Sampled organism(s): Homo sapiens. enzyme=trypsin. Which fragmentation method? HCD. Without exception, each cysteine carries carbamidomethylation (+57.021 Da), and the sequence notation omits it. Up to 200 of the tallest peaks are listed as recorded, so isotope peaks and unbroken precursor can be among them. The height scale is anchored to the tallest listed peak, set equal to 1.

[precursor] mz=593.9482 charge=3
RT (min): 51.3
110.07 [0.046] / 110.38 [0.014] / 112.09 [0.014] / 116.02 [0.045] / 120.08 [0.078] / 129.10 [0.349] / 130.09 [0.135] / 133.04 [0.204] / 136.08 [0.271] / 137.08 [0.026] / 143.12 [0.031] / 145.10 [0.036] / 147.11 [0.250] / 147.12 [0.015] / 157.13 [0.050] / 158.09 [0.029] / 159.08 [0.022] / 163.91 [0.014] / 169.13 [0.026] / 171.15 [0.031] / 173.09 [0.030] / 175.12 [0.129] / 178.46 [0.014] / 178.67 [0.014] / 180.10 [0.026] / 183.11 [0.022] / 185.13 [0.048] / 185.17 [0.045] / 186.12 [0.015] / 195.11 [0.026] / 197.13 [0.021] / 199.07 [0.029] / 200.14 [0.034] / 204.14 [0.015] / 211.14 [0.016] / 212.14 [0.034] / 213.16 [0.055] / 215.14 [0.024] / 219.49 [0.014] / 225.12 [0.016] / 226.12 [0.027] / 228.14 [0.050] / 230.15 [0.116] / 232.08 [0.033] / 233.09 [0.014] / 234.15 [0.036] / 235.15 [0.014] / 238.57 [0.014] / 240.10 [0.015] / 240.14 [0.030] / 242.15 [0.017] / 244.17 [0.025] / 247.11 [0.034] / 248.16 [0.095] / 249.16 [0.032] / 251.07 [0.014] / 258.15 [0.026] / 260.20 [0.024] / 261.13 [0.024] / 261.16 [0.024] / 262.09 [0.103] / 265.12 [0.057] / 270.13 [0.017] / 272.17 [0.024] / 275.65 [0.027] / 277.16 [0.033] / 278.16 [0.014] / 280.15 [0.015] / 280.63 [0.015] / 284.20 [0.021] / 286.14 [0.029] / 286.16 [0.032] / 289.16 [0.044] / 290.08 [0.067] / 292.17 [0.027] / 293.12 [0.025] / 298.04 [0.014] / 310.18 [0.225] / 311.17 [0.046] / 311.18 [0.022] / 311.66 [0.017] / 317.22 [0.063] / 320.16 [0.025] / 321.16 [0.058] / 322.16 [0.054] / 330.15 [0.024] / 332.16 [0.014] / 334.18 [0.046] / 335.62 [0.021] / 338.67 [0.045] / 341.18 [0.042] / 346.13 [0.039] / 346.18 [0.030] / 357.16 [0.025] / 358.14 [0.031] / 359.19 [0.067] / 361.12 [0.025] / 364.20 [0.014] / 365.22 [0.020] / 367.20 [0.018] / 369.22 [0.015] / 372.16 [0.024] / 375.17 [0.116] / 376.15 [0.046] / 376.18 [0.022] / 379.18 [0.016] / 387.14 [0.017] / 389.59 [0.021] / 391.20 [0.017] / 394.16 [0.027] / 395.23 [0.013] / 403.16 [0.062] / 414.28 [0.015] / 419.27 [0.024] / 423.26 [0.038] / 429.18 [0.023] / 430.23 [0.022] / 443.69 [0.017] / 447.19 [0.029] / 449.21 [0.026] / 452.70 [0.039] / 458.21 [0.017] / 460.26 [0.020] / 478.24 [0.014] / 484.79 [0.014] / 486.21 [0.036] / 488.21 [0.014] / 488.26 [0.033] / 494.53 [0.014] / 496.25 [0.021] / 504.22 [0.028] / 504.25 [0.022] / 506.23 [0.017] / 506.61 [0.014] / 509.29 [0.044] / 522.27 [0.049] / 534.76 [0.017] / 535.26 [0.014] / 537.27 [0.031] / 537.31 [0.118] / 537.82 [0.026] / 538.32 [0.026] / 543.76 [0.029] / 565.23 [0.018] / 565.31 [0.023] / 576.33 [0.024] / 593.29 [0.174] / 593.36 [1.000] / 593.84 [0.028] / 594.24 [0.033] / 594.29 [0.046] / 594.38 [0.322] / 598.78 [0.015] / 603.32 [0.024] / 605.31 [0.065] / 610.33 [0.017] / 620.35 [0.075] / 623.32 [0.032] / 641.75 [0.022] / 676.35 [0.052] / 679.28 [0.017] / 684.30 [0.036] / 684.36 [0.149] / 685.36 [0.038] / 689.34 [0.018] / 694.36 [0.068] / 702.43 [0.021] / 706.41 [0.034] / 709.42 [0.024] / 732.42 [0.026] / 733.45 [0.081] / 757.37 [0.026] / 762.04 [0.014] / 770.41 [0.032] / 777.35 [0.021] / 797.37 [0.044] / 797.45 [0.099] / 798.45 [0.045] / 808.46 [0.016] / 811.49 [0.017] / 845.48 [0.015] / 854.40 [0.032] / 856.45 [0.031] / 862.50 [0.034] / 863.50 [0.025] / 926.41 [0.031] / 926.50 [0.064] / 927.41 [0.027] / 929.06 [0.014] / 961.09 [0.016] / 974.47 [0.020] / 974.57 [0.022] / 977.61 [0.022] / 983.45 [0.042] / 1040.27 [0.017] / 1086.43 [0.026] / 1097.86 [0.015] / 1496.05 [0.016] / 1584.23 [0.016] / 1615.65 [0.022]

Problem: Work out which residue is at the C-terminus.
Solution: Lysine (K).

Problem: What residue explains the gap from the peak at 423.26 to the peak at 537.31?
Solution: A gap of 114.05 fits asparagine (N), residue mass 114.04.

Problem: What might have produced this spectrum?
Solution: {"TKEYTACELM(ox)NIYK": "confident"}

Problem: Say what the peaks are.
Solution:
129.10,y1-H2O
130.09,y1-NH3
133.04,imm. C(cam)
136.08,imm. Y
137.08,imm. Y iso1
147.11,y1
180.10,b3(2+)
212.14,b2-H2O
230.15,b2
292.17,y2-H2O
310.18,y2
338.67,b6-H2O(2+)
341.18,b3-H2O
359.19,b3
361.12,ACE internal
375.17,LM(ox)N internal
376.15,EYT-H2O internal
376.18,LM(ox)N internal iso1
391.20,NIY internal
394.16,EYT internal
423.26,y3
504.25,b4-H2O
522.27,b4
534.76,y8-H2O(2+)
535.26,y8-H2O(2+) iso1
537.31,y4
538.32,y4 iso1
543.76,y8(2+)
605.31,b5-H2O